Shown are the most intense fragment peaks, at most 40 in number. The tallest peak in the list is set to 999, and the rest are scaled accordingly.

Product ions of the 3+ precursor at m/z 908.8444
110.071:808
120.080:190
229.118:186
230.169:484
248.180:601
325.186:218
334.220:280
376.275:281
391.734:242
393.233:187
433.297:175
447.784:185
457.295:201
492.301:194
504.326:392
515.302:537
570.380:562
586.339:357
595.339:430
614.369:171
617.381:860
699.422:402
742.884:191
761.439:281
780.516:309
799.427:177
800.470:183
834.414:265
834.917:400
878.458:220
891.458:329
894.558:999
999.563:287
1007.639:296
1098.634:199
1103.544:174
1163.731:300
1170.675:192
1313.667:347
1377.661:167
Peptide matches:
1) (+229.16)-LNLPINIVGLAPLC(+57.02)ENM(+15.99)PSGK(+229.16), probability 0.99
Modified residues: a TMT 6/10/11-plex tag on the N-terminus, carbamidomethylation on C14, oxidation on M17 and a TMT 6/10/11-plex tag on K21
Chemical formula: C115[13C]8H208N28[15N]2O34S2
Monoisotopic mass: 2723.5120 Da
Cleavages seen: 11 of 20
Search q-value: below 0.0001
From protein: Cytosol aminopeptidase (LAP3, A0ABI7ZES9)
Taxon: Felis catus
Annotated peaks:
230.169 intact tag
325.186 internal-NLP
376.275 y1
433.297 y2
457.295 b2
570.380 b3
617.381 y4
780.516 b5
878.458 y6
894.558 b6
1007.639 b7
1163.731 b9
1313.667 y10-CH4SO
1377.661 y10

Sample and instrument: Derived from Felis catus. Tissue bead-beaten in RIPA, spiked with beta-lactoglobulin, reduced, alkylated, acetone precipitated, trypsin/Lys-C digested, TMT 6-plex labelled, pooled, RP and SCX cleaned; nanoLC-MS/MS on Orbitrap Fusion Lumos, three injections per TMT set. Sample details: material: kidney cortex. For digestion, trypsin was used. Acquisition instrument: Orbitrap Fusion Lumos.